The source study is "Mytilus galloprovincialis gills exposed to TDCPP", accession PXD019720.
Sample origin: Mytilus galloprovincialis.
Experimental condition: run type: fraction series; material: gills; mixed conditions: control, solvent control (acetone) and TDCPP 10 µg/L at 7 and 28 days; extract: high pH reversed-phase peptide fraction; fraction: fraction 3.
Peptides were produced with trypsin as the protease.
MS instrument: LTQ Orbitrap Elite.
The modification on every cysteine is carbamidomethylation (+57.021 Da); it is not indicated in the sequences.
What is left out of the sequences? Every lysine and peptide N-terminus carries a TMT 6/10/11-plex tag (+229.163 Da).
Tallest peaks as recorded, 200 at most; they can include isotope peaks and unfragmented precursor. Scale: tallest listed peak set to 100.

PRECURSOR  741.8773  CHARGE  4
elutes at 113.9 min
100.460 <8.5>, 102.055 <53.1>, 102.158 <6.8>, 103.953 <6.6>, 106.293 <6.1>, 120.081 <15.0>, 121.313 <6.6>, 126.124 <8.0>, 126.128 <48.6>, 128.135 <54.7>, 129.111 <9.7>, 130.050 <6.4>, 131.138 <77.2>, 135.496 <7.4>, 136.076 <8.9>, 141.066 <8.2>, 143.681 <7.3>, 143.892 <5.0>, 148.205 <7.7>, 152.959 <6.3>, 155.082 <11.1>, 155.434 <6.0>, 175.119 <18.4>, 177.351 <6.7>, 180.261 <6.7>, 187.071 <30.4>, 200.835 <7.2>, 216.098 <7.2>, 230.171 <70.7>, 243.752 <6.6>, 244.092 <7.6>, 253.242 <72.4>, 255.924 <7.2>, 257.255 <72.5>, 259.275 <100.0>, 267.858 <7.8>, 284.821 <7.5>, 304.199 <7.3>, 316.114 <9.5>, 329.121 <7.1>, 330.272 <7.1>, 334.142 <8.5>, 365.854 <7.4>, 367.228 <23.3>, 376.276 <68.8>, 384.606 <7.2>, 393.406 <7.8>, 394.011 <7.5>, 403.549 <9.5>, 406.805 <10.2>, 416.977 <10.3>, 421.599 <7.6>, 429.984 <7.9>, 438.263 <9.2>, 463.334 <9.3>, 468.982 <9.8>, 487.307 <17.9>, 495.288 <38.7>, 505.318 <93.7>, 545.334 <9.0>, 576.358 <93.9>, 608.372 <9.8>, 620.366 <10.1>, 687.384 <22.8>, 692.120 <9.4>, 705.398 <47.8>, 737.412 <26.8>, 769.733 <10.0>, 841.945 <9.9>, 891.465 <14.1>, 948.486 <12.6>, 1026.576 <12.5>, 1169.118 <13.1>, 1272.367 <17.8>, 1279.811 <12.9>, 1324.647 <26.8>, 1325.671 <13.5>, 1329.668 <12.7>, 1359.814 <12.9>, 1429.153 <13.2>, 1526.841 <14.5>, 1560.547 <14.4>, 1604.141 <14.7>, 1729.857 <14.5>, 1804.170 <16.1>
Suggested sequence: HAGIEMAKEEFGEEGGEEAEK
Posterior probability: 99%
Also possible: n/a
Modifications: only the fixed ones
Formula: C119[13C]12H205N28[15N]3O44S
Calculated monoisotopic mass: 2963.4791 Da
Error: +0.3 ppm
Intensity explained: 50%
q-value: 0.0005
Protein: Uncharacterized protein (MGAL_10B083169, A0A8B6CU91)
Taxon: Mytilus galloprovincialis
Observed mass: 2963.480 Da
Matched peaks: 376.28 y1, 505.32 y2, 576.36 y3, 705.40 y4, 891.47 y6, 948.49 y7, 367.23 b1, 438.26 b2, 495.29 b3, 608.37 b4, 737.41 b5, 487.31 y2-18, 687.38 y4-18, 244.09 int(EGG), 316.11 int(GEE), 334.14 int(EFG), 102.06 immonium E, 120.08 immonium F, 230.17 intact tag, 126.12 reporter ion, 126.13 reporter ion, 128.14 reporter ion, 131.14 reporter ion